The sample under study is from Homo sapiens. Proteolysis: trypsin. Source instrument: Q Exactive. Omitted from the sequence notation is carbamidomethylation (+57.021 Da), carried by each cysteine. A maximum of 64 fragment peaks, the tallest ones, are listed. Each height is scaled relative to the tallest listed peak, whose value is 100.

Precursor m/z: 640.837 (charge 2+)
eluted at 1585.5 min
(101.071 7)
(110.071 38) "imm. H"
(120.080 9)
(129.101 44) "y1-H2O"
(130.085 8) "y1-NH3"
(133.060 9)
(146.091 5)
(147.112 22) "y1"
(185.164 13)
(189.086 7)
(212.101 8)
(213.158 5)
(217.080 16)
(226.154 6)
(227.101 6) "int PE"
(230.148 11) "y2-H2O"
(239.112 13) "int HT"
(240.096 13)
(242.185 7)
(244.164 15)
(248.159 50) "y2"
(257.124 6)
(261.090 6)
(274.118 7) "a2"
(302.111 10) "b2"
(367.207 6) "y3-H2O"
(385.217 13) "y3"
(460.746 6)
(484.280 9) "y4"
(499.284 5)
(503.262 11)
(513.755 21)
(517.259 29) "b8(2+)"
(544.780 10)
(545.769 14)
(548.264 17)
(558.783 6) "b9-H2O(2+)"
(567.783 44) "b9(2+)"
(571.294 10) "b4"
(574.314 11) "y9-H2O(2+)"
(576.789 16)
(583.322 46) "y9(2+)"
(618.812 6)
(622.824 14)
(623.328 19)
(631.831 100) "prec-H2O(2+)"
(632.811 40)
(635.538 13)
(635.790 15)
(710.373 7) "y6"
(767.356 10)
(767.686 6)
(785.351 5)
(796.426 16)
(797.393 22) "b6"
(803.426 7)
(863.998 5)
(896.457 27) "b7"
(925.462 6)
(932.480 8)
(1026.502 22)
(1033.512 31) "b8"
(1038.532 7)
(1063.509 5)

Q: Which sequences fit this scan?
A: DWLRPEVHTK (confidence 99%)

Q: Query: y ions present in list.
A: y1, y2, y3, y4, y6 and y9.

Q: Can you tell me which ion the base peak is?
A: Ion prec-H2O(2+) is the peak at m/z 631.831: the whole peptide after loss of water.

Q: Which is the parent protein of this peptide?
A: Zinc finger protein 444 (ZNF444, Q8N0Y2), residues 47 to 56.